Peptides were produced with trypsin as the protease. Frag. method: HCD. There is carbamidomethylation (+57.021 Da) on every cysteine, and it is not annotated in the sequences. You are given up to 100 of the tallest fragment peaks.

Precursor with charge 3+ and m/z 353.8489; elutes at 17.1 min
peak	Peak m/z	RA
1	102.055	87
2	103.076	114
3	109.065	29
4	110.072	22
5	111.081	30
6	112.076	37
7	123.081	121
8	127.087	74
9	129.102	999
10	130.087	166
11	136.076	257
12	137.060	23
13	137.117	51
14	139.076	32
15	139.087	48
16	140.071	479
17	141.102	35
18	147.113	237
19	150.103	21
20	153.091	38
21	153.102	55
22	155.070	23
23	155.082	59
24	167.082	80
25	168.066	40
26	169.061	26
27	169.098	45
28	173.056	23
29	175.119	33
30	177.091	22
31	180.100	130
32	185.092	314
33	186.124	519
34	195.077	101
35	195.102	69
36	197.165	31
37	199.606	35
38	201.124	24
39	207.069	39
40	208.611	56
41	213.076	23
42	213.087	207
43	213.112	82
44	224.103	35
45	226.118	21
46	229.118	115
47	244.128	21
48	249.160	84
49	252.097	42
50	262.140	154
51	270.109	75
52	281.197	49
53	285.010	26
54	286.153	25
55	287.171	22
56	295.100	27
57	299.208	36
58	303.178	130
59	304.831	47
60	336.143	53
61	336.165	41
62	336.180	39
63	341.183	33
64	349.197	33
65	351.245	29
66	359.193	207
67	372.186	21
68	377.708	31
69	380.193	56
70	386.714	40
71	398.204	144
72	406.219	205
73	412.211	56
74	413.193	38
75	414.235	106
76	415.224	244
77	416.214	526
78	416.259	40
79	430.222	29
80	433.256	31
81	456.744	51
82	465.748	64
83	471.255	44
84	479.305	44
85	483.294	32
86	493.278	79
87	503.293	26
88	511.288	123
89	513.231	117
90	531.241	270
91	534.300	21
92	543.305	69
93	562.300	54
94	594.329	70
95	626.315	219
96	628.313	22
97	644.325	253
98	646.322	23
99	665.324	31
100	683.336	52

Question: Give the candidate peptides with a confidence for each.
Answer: ETGKLDGPDK (confidence 0.99)

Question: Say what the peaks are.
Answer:
a1	102.055
y1-H2O	129.102
y1-NH3	130.087
y1	147.113
y3(2+)	180.100
b4-H2O(2+)	199.606
b4(2+)	208.611
b2-H2O	213.087
y2-H2O	244.128
y2	262.140
b3-H2O	270.109
internal TGK	287.171
internal GKL	299.208
y3-H2O	341.183
y3	359.193
y7-H2O(2+)	377.708
y7(2+)	386.714
b4-H2O	398.204
y8-H2O(2+)	406.219
internal GKLD	414.235
y8(2+)	415.224
b4	416.214
y9-H2O(2+)	456.744
y9(2+)	465.748
b5-H2O	511.288
y5-H2O	513.231
y5	531.241
b6-H2O	626.315
b6	644.325
b7-H2O	683.336

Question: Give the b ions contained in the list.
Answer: b4 and b6.

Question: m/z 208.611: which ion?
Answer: It is b4(2+) at m/z 208.611: the first 4 residues (ETGK), charge 2+.

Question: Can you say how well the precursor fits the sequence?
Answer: The m/z should be 353.8487 in theory, so the error is +0.4 ppm.